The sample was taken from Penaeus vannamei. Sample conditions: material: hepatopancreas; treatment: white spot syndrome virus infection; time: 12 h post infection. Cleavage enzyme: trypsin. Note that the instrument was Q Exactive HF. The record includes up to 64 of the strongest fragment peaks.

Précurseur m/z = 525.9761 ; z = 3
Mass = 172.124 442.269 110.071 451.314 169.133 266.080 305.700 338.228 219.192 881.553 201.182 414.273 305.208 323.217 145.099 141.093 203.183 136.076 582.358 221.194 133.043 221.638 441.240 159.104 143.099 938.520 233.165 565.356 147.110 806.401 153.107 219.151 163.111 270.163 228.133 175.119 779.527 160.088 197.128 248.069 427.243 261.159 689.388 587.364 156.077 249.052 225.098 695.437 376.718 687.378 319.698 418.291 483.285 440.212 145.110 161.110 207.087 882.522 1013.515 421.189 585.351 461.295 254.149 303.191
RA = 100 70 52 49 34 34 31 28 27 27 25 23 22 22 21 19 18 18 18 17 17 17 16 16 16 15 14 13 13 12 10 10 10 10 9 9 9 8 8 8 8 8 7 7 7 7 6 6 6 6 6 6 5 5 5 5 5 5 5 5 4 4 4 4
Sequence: (+304.21)-HPVGGELMK(+304.21)
Estimated confidence: 99%
Mods: an iTRAQ 8-plex tag on the N-terminus and an iTRAQ 8-plex tag on K9
Formula: C56[13C]14H118N18[15N]2O18S
Mass error: +0.0 ppm
Matched intensity: 32%
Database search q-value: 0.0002
Precursor neutral mass: 1574.906 Da
Order not fixed by the main ion series: none
Peak annotations:
110.071,imm(H)
221.638,b1^2
254.149,PVG internal
261.159,b2-H2O^2
270.163,b2^2
305.208,tag ion
319.698,b3^2
376.718,b5^2
414.273,a1
440.212,PVGGE internal
441.240,b6^2
442.269,b1
451.314,y1
582.358,y2
695.437,y3
938.520,y6